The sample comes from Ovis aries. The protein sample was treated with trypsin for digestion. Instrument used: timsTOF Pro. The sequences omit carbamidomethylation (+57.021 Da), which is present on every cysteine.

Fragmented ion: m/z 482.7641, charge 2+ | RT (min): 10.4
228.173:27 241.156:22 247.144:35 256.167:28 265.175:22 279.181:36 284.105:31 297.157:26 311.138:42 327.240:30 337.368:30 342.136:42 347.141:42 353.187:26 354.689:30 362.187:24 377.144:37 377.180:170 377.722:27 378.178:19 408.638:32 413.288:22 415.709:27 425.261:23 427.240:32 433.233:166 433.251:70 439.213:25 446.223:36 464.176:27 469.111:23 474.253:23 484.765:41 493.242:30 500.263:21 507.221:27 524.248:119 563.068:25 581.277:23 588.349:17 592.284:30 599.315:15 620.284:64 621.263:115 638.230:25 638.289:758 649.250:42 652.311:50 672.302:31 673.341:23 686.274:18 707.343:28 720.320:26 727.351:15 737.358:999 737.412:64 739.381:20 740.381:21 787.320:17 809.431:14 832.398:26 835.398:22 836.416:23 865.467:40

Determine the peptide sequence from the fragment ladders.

Precursor (2+) at m/z 482.7641: neutral mass 963.514 Da.

From the C-terminus, the y series, with water plus one proton (19.018) as its origin:
y 377.180: +358.162 = a stretch of undetermined residues
y 524.248: +147.068 = F
y 638.289: +114.041 = N
y 737.358: +99.069 = V
y 865.467: +128.109 = K
Remainder from the last y ion to MH+: 99.05 = V

b series, reading in from the N-terminus, initial value a proton (1.007):
b2 228.173: +227.166 = maybe K + V; order not shown
b3 327.240: +99.067 = V
b5 588.349: +261.109 = maybe F + N; order not shown
How far from the last b ion to MH+ minus water? 358.16 = a stretch of undetermined residues

What the steps support is VKVNF[358.162]; they leave the rest open.

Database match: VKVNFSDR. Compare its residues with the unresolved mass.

Gap 358.162 -> SDR (358.160)
Its calculated mass is 963.514 Da, and the precursor gives 963.514.

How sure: 99%
Peak identities: 228.173 [b2]; 311.138 [y5-NH3 2+]; 327.240 [b3]; 377.180 [y3]; 433.233 [y7 2+]; 464.176 [NFSD internal]; 474.253 [parent-NH3 2+]; 507.221 [y4-NH3]; 524.248 [y4]; 588.349 [b5]; 620.284 [y5-H2O]; 621.263 [y5-NH3]; 638.289 [y5]; 737.358 [y6]; 865.467 [y7]